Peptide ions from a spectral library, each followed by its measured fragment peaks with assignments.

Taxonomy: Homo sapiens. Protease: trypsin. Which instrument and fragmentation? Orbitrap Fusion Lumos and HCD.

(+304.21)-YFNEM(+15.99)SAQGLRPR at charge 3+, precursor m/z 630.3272
120.08	3	imm F
175.12	4	y1
178.40	3	?
178.41	22	?
230.17	1	?
255.15	2	y2-NH3
262.12	1	?
272.17	9	y2
299.69	2	y5²⁺
399.24	4	y7²⁺
411.25	2	y3-NH3
429.72	2	?
440.28	3	a1
442.76	2	y8²⁺
446.74	3	?
468.28	8	b1
484.28	5	?
580.32	4	?
580.65	5	?
581.35	7	y5-NH3
587.35	2	a2
594.32	2	?
598.38	3	y5
603.32	3	?
608.99	56	precursor-CH4SO³⁺
609.33	100	precursor-CH4SO³⁺ M+1
615.35	6	b2
625.32	2	?
625.65	3	?
679.35	2	?
709.41	5	y6-NH3
726.44	3	y6
729.39	10	b3
777.41	2	?
777.91	2	?
780.45	4	y7-NH3
797.47	2	y7
798.91	2	?
823.91	2	?
824.41	4	?
826.42	3	?
826.92	5	?
830.44	3	a4
831.92	2	?
832.42	12	?
832.92	24	?
834.93	19	?
835.43	25	?
846.92	2	?
847.92	2	?
849.93	3	?
857.91	1	?
858.43	10	b4
864.42	2	?
864.92	5	?
866.93	4	?
867.43	5	?
867.48	5	y8-NH3
884.51	4	y8
941.47	2	b5-CH4SO
950.52	3	?
967.54	2	y9-CH4SO
1193.60	2	?
1340.67	2	?
Conf.: very high, 99%

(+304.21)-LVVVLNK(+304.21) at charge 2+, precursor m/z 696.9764
110.07	4	?
120.08	4	?
124.04	4	?
136.08	29	?
178.41	100	?
178.41	3	?
197.13	3	?
205.06	7	?
226.08	3	?
229.12	5	?
230.11	4	?
230.17	13	?
233.18	3	?
237.09	4	?
243.11	7	?
251.10	9	?
278.11	6	?
294.11	6	?
305.21	10	whole tag
323.23	4	?
387.76	4	?
388.29	4	?
390.30	8	a1
402.74	4	?
418.30	26	b1
437.29	4	?
451.32	14	y1
463.28	6	?
465.80	8	?
517.37	16	b2
519.35	6	?
548.37	5	?
565.36	10	y2
576.37	39	?
605.33	7	?
616.44	13	b3
618.42	9	?
665.42	24	?
678.45	7	y3
688.97	3	?
689.45	27	?
715.50	9	b4
717.48	9	?
774.51	17	?
777.52	4	y4
778.52	8	?
804.48	68	?
828.59	4	b5
829.59	7	?
873.57	6	?
876.58	3	y5
877.59	7	?
930.59	8	?
967.54	13	?
976.65	9	?
1001.63	7	?
1081.58	12	?
1173.70	3	?
1174.70	5	?
1232.81	10	?
1233.81	16	?
1236.82	7	?
1237.82	10	?
1238.83	17	?
Conf.: very high, 99%

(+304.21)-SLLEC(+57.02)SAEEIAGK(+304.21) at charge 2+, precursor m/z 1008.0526
110.07	5	?
112.12	4	?
178.41	100	?
178.41	51	?
178.42	5	?
230.17	19	?
232.18	4	?
233.18	6	?
305.21	11	whole tag
388.29	4	?
392.25	14	b1
434.26	4	?
451.32	22	y1
505.33	13	b2
508.34	24	y2
579.38	24	y3
618.42	11	b3
653.42	6	?
661.46	8	?
692.46	9	y4
705.37	5	?
747.46	11	b4
768.44	5	?
776.41	9	?
821.51	6	y5
875.48	8	?
908.49	6	?
923.45	4	?
950.55	7	y6
975.55	4	?
987.51	7	?
995.53	5	?
1000.05	15	?
1017.56	4	?
1066.56	6	?
1104.59	4	?
1108.62	5	y8
1195.60	9	?
1196.60	9	?
1269.65	6	?
1270.65	9	?
1296.65	4	?
1302.69	4	?
1323.65	8	b9
1324.65	18	?
1325.65	21	?
1398.69	5	?
1399.69	7	?
1437.73	12	?
1438.73	14	?
1508.77	5	?
1509.77	11	?
1511.78	4	?
1512.78	5	?
1566.79	6	?
1625.86	4	?
1784.94	4	?
1787.93	4	?
1821.42	6	?
1838.95	6	?
1854.97	9	?
1855.96	27	?
1859.97	22	?
1861.98	36	?
Conf.: very high, 99%

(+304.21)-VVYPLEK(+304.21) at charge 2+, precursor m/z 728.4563
149.54	100	?
149.80	1	?
178.41	7	?
230.17	1	?
305.21	1	whole tag
376.29	2	a1
404.28	4	b1
451.32	2	y1
503.35	3	b2
666.42	4	b3
790.50	6	y4
824.50	1	?
953.56	3	y5
1052.63	2	y6
1294.77	2	?
1295.77	2	?
1298.78	1	?
1299.78	2	?
1300.79	2	?
Conf.: very high, 99%